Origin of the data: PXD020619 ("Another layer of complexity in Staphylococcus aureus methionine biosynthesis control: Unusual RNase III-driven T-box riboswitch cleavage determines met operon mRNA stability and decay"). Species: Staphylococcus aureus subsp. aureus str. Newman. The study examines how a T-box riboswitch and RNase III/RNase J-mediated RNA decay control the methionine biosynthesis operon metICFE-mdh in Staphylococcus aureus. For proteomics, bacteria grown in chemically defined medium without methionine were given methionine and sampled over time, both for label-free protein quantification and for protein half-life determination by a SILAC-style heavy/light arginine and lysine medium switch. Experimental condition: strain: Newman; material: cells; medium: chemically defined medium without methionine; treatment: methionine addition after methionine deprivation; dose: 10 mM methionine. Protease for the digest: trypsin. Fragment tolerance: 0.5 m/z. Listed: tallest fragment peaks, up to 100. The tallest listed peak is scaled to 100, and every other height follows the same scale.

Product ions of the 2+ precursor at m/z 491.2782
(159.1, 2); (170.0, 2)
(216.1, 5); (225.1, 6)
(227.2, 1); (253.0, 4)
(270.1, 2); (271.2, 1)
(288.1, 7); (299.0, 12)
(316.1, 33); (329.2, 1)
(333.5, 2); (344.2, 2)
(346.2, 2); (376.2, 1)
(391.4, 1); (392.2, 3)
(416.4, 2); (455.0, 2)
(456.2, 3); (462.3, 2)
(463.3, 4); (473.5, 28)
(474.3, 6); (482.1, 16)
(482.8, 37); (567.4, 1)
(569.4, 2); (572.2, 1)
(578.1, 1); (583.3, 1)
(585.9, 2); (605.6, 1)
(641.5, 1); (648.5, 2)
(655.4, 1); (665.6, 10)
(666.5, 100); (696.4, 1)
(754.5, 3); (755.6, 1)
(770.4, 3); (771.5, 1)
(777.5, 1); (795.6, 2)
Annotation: y2-NH3 = 225.1; a2 = 288.1; b2-NH3 = 299.0; b2 = 316.1; p-H2O^2+ = 482.1; y6 = 666.5
Suggested sequence: WEPTILSK[+8.0142]
Confidence in the match: toss-up, 45%